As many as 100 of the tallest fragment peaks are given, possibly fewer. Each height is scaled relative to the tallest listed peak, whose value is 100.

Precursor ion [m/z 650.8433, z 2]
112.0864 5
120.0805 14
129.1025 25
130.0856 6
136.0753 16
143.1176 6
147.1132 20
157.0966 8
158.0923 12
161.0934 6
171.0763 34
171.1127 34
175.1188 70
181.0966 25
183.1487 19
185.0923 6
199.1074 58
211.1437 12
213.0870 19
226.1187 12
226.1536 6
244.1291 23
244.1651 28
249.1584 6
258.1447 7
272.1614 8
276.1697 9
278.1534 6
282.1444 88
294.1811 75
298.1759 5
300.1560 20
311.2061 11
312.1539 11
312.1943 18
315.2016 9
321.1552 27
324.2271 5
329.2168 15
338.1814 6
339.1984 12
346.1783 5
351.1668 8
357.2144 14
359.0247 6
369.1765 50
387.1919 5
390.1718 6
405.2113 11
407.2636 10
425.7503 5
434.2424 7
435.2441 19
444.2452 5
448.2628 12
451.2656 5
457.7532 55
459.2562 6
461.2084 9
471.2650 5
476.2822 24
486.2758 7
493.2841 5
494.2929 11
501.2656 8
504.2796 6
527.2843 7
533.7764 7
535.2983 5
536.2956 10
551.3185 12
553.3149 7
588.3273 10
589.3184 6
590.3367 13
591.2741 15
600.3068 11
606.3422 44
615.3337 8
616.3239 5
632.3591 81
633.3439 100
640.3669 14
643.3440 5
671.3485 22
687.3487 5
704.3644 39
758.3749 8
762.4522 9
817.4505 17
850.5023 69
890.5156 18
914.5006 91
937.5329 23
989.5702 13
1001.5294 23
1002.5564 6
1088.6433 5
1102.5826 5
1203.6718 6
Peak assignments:
y1 +K: 147.1132
y2 +P: 244.1651
y3 +A: 315.2016
y4 +E: 444.2452
y5 +M(+15.99): 591.2741
y6 +L: 704.3644
y7 +I: 817.4505
y8 +P: 914.5006
y8++: 457.7532
y9 +S: 1001.5294
y9++: 501.2656
y10 +T: 1102.5826
b2 +(+27.99)-GI: 199.1074
b3 +T: 300.1560
b4 +S: 387.1919
y1-H2O: 129.1025
y1-NH3: 130.0856
y2-H2O: 226.1536
y3-NH3: 298.1759
y5-CH4SO: 527.2843
y6-CH4SO: 640.3669
y6-NH3: 687.3487
y8-CH4SO: 850.5023
y9-CH4SO: 937.5329
b2-H2O: 181.0966
b3-H2O: 282.1444
b4-H2O: 369.1765
a2: 171.1127
a3: 272.1614
internal PIL: 324.2271
internal LM(+15.99)E: 390.1718
internal LM(+15.99)EA: 461.2084
internal PILM(+15.99): 471.2650
internal PILM(+15.99)E: 600.3068
Best candidate: (+27.99)-GITSPILM(+15.99)EAPK
Confidence: 0.85
Lower-ranked matches: something else 0.15
Monoisotopic mass: 1299.6744 Da
Bond coverage: 10 of 11
Protein's organism: Saccharomyces cerevisiae

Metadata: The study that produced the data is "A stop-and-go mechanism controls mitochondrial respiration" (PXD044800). The sample originates from Saccharomyces cerevisiae. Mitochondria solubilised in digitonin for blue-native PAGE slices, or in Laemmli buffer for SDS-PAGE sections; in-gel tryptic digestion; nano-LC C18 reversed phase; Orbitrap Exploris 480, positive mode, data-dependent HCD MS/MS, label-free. The sample: material: mitochondria. Protease for the digest: trypsin. Instrument | Orbitrap Exploris 480.